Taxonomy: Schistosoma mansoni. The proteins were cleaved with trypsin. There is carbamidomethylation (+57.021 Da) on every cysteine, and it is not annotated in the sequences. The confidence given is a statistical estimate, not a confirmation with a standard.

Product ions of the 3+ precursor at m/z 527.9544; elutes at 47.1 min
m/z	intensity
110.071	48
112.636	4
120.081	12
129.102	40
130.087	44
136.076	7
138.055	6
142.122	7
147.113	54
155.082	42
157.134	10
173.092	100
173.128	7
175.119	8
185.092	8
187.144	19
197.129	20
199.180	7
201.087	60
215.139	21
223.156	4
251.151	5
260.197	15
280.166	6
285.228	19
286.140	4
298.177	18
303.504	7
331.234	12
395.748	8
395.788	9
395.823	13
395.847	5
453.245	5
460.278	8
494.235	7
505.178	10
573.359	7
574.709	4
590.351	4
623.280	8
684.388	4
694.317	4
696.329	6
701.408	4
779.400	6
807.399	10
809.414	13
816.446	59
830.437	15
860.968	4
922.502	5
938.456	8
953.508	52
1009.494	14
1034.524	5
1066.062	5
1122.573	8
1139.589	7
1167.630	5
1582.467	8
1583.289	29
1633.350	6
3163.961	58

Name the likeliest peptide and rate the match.
- AEITTLHDQIEALK [99%]

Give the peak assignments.
imm. H at 110.071, y1-H2O at 129.102, y1-NH3 at 130.087, y1 at 147.113, a2 at 173.092, internal IT-CO at 187.144, internal IT-H2O at 197.129, b2 at 201.087, internal IT at 215.139, internal LH-CO at 223.156, internal LH at 251.151, y2 at 260.197, y3 at 331.234, internal TTLH at 453.245, y4 at 460.278, internal LHDQ at 494.235, y5 at 573.359, y6-NH3 at 684.388, y7 at 816.446, y8 at 953.508, b9 at 1009.494, b10 at 1122.573, y10 at 1167.630

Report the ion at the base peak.
Ion a2 is the peak at m/z 173.092: the first 2 residues (AE), charge 1+, minus CO.

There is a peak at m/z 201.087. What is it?
What appears at m/z 201.087 is b2, namely the first 2 residues (AE), charge 1+.

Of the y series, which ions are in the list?
y1, y2, y3, y4, y5, y7, y8 and y10.

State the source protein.
Dynactin subunit 1 (A0A3Q0KPL2), residues 324 to 337.